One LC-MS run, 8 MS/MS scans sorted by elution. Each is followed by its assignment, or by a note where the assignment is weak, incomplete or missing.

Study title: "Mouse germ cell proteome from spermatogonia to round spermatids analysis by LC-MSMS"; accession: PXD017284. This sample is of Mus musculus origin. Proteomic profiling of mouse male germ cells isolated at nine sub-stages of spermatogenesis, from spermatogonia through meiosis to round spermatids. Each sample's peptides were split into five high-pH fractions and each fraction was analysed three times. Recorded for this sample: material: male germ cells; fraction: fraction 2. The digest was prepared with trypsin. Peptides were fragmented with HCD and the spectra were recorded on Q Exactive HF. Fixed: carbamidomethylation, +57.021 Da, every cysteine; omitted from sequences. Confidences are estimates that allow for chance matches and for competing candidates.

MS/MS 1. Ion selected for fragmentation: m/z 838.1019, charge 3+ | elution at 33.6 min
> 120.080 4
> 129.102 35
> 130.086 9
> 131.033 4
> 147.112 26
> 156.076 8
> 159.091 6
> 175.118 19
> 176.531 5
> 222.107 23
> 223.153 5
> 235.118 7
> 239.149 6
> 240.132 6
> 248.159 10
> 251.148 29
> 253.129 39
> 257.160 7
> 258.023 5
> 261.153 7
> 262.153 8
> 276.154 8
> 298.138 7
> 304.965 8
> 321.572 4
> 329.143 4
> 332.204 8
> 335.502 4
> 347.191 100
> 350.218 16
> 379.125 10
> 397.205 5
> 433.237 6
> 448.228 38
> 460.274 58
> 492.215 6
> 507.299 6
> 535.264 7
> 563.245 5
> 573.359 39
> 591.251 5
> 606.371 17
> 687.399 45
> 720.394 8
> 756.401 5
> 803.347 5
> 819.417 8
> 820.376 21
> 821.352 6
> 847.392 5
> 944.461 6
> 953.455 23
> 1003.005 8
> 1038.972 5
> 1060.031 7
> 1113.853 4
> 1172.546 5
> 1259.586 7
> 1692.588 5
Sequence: KQHLVPAEVLHSEHSSGLEGGATK at M+1, highly likely, 90%
Modifications: none | Organism: Mus musculus
Fragment ions: 120.08 [b2-H2O++] | 129.10 [y1-H2O] | 130.09 [y1-NH3] | 147.11 [y1] | 239.15 [b2-H2O] | 240.13 [b2-NH3] | 248.16 [y2] | 257.16 [b2] | 298.14 [PAE internal] | 350.22 [HLV internal] | 397.21 [VPAE internal] | 433.24 [y5] | 507.30 [b4] | 606.37 [b5] | 819.42 [y9] | 944.46 [y19-H2O++] | 953.46 [y19++] | 1003.01 [y20++] | 1060.03 [b20-NH3++] | 1172.55 [y12] | 1259.59 [y13]

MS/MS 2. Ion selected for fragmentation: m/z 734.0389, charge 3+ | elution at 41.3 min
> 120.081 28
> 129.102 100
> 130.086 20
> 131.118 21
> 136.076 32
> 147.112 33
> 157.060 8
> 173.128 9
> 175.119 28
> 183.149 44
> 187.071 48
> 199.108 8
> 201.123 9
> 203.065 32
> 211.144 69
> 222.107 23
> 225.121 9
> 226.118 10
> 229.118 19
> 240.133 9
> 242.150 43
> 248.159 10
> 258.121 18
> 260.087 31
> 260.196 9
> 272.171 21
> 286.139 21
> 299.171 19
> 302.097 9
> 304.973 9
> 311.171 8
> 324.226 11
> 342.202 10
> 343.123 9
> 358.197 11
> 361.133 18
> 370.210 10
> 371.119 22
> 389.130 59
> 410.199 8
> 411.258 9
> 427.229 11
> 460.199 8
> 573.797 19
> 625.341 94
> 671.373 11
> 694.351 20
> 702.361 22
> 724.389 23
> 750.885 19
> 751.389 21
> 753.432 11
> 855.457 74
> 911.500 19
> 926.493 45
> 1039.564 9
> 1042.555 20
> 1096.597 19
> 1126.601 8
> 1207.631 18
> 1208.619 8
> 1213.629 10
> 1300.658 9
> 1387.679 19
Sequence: SDGEVPLLSSSSQSAKPGAQPR at M+2, almost certain, 99%
Modifications: none | Organism: Mus musculus
Fragment ions: 175.12 [y1] | 203.07 [b2] | 226.12 [PGA internal] | 260.09 [b3] | 272.17 [y2] | 286.14 [GEV internal] | 302.10 [DGE internal] | 324.23 [PLL internal] | 361.13 [a4] | 371.12 [b4-H2O] | 389.13 [b4] | 411.26 [PLLS internal] | 625.34 [y6] | 694.35 [y14++] | 750.89 [y15++] | 751.39 [y15++ iso1] | 753.43 [y7] | 911.50 [y9] | 1039.56 [y10] | 1126.60 [y11] | 1213.63 [y12] | 1300.66 [y13] | 1387.68 [y14]

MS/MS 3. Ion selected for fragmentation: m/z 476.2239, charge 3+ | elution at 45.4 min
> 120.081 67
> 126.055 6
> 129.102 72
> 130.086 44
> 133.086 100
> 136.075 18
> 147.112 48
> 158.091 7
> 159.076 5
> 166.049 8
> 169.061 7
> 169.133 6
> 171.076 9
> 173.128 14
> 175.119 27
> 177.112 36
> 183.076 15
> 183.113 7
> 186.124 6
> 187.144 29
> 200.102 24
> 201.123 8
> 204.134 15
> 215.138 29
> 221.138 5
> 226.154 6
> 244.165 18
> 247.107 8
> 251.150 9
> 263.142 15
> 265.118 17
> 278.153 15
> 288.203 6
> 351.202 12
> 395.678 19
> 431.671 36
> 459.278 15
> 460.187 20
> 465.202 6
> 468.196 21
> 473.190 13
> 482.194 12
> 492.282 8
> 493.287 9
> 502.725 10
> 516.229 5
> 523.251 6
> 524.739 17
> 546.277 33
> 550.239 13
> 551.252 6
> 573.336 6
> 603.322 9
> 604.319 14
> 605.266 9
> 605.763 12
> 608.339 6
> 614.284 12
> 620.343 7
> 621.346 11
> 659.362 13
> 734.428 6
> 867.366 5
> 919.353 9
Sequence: AQVAQPGGDTIFGK, carrying a calcium ion in place of two protons (+37.947 Da) at an undetermined site, about even, 40%
Fragment ions: 120.08 [imm F] | 129.10 [y1-H2O] | 130.09 [y1-NH3] | 147.11 [y1] | 183.08 [b2-NH3] | 186.12 [y2-H2O] | 200.10 [b2] | 204.13 [y2] | 351.20 [y3] | 465.20 [y9++] | 614.28 [y12++]

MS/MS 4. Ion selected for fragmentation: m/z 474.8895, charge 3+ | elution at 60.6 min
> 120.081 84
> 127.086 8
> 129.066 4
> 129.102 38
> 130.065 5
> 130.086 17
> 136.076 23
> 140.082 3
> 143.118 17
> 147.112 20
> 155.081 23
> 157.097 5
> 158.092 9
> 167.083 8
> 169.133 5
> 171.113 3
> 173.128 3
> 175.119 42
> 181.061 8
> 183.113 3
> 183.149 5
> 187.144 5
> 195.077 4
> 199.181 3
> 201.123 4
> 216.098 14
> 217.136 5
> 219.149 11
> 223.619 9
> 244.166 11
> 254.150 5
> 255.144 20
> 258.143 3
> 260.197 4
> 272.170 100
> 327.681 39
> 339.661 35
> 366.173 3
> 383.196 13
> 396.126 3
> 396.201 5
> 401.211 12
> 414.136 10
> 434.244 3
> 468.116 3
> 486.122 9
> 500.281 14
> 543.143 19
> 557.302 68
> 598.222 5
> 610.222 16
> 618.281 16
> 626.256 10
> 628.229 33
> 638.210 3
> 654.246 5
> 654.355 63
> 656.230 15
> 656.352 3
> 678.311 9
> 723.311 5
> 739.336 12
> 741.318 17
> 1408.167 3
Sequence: SQMDGLIPGVEPR + an aluminium ion in place of three protons (+23.958 Da) (site open), highly likely, 90%
Organism: Mus musculus
Fragment ions: 127.09 [PG-CO internal] | 129.10 [GV-CO internal] | 143.12 [GL-CO internal] | 155.08 [PG internal] | 157.10 [GV internal] | 158.09 [y1-NH3] | 171.11 [GL internal] | 175.12 [y1] | 216.10 [b2] | 254.15 [PGV internal] | 255.14 [y2-NH3] | 272.17 [y2] | 327.68 [y6++] | 401.21 [y3] | 468.12 [b4-H2O] | 486.12 [b4] | 500.28 [y4] | 543.14 [b5] | 557.30 [y5] | 628.23 [a6] | 654.36 [y6] | 656.23 [b6]

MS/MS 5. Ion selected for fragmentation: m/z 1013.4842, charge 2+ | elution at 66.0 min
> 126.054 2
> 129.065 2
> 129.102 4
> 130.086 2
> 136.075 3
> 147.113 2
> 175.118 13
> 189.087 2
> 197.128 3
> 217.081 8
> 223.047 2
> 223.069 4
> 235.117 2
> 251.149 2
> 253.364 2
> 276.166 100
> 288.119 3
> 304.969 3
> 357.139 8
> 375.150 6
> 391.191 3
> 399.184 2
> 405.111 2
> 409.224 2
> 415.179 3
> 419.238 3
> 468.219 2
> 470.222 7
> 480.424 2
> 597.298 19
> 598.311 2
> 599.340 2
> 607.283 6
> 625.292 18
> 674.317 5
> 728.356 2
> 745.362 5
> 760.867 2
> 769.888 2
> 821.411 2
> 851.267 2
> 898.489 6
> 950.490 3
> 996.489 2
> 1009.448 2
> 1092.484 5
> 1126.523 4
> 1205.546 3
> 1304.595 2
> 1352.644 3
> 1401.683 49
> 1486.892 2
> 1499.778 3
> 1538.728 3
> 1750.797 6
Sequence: SEASLHPVLMSEAPWN[Deamidated]TR, almost certain, 99%
Modifications: deamidation on N16 | Organism: Mus musculus
Fragment ions: 175.12 [y1] | 189.09 [a2] | 197.13 [PV internal] | 217.08 [b2] | 235.12 [HP internal] | 251.15 [LH internal] | 276.17 [y2] | 288.12 [b3] | 357.14 [b4-H2O] | 375.15 [b4] | 391.19 [y3] | 470.22 [b5-H2O] | 597.30 [a6] | 607.28 [b6-H2O] | 625.29 [b6] | 674.32 [y5] | 745.36 [y6] | 760.87 [y13-H2O++] | 821.41 [b8] | 1092.48 [y9] | 1205.55 [y10] | 1352.64 [b13] | 1401.68 [y12] | 1538.73 [y13] | 1750.80 [b16]

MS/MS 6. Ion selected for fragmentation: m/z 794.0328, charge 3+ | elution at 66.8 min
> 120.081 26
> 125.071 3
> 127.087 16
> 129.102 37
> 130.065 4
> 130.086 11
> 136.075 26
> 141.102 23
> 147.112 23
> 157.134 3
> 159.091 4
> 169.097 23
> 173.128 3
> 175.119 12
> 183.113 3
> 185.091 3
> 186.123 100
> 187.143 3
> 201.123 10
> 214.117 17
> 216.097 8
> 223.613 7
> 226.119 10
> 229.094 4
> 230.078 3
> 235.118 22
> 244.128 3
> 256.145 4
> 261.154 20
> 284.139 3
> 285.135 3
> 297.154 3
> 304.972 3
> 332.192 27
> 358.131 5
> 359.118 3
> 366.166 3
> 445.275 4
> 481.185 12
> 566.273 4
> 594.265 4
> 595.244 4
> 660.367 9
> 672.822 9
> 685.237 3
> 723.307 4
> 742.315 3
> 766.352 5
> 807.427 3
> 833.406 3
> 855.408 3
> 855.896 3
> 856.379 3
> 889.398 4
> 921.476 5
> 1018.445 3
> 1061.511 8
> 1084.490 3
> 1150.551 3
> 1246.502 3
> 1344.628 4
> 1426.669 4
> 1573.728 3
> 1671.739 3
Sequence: NVNNEVHFFENN[Deamidated]NFNTIANK, about even, 55% or NVNNEVHFFEN[Deamidated]NNFNTIANK, about even, 40%
Organism: Mus musculus
Fragment ions (best match): 120.08 [imm F] | 129.10 [y1-H2O] | 130.09 [y1-NH3] | 147.11 [y1] | 186.12 [a2] | 214.12 [b2] | 216.10 [NT internal] | 229.09 [NN internal] | 230.08 [NN[Deamidated] internal] | 244.13 [y2-NH3] | 261.15 [y2] | 285.14 [HF internal] | 332.19 [y3] | 359.12 [ENN[Deamidated] internal] | 445.28 [y4] | 660.37 [y6] | 807.43 [y7] | 855.90 [y14++] | 921.48 [y8] | 1018.45 [y17-NH3++] | 1084.49 [b9-NH3] | 1150.55 [y10] | 1426.67 [y12] | 1573.73 [y13]

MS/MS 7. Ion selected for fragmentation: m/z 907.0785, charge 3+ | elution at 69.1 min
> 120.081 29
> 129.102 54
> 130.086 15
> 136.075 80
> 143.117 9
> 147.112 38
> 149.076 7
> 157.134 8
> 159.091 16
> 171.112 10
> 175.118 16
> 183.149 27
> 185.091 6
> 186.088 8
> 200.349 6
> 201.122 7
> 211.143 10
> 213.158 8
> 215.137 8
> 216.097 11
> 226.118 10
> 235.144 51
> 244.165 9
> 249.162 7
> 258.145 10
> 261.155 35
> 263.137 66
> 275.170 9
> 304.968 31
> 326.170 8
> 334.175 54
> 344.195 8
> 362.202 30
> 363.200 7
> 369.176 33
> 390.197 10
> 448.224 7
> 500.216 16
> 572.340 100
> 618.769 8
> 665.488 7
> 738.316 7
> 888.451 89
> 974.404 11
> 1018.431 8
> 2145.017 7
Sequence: VYAVGGHDGNEHLGSMEMFDPLTNK at M+1, highly likely, 90%
Modifications: none | Organism: Mus musculus
Fragment ions: 120.08 [imm F] | 129.10 [y1-H2O] | 130.09 [y1-NH3] | 136.08 [imm Y] | 143.12 [AV-CO internal] | 147.11 [y1] | 171.11 [AV internal] | 183.15 [PL-CO internal] | 211.14 [PL internal] | 215.14 [LT internal] | 216.10 [TN internal] | 235.14 [a2] | 258.15 [LGS internal] | 261.16 [y2] | 263.14 [b2] | 326.17 [DPL internal] | 334.18 [b3] | 344.20 [y3-H2O] | 362.20 [y3] | 572.34 [y5] | 618.77 [b12++]

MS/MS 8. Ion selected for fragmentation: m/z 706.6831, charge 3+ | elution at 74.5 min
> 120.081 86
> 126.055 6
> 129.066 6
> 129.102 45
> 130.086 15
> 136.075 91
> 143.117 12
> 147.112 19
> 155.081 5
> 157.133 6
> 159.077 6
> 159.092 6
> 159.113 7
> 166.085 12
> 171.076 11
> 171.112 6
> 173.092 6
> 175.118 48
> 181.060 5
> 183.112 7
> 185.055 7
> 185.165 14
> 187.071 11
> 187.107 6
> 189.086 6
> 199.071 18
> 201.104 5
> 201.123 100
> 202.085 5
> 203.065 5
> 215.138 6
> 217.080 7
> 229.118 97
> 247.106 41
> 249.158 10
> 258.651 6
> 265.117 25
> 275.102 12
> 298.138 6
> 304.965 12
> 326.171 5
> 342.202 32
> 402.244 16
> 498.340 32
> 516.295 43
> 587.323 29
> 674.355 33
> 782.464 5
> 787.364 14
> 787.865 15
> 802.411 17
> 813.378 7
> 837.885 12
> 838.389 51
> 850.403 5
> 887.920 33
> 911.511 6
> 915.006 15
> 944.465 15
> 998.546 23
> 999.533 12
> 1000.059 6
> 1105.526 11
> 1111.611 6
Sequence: ESVEDGM[Oxidation]LQLSEFHPLLR at M+2, highly likely, 90%
Modifications: oxidation on M7 | Organism: Mus musculus
Fragment ions: 120.08 [imm F] | 175.12 [y1] | 189.09 [a2] | 199.07 [b2-H2O] | 217.08 [b2] | 298.14 [b3-H2O] | 498.34 [y4] | 782.46 [y6] | 911.51 [y7] | 998.55 [y8] | 1111.61 [y9]